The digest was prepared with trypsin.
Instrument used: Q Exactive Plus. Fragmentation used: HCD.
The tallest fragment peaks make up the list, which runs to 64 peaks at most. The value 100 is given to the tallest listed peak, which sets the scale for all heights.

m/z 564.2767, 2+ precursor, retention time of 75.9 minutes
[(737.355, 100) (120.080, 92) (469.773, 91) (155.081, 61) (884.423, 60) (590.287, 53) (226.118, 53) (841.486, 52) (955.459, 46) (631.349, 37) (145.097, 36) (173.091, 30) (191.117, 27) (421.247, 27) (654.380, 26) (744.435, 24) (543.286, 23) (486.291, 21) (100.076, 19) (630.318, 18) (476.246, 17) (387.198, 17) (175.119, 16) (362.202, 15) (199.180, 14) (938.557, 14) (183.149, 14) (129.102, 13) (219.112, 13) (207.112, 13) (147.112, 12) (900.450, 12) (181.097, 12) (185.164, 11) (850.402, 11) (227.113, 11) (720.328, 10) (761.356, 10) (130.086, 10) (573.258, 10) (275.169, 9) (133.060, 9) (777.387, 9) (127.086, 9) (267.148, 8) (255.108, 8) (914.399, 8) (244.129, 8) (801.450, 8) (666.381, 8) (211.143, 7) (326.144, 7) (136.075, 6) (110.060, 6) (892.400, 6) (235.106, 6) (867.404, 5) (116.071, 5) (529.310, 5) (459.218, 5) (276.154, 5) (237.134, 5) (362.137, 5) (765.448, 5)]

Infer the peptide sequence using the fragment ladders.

The neutral mass of the precursor (m/z 564.2767, 2+) is 1126.539 Da.

y fragments, read from the C-terminus, starting with one water and one proton (19.018):
y1 147.112: +128.094 = K
y(n) 275.169: +128.057 = possibly Q, or A + G
y(n) 362.202: +87.033 = S
y(n) 476.246: +114.044 = N
y(n) 590.287: +114.041 = N
y(n) 737.355: +147.068 = F
y(n) 884.423: +147.068 = F
y(n) 955.459: +71.036 = A
MH+ - last y ion: 172.09 = possibly A + T

b series, N-terminal end first, starting from the mass of a proton (1.007):
b2 173.091: +172.084 = possibly A + T
b3 244.129: +71.038 = A

These steps get as far as <172.084>AFFNNS<128.057>K, leaving the gaps open.

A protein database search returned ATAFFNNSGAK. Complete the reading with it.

AT weighs 172.085, for the gap of 172.084.
GA weighs 128.059, for the gap of 128.057.
The peptide's calculated mass is 1126.541 Da.

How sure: 99%
Fragment annotation:
y1	147.112
y3	275.169
y4	362.202
y5	476.246
y6	590.287
y7	737.355
y8	884.423
y9	955.459
b2	173.091
b3	244.129
y1-H2O	129.102
y1-NH3	130.086
y5-NH3	459.218
y6-NH3	573.258
y7-NH3	720.328
y8-NH3	867.404
b2-H2O	155.081
b3-H2O	226.118
b9-H2O	892.400
a2	145.097
int. AF-CO	191.117
int. AF	219.112
imm(F)	120.080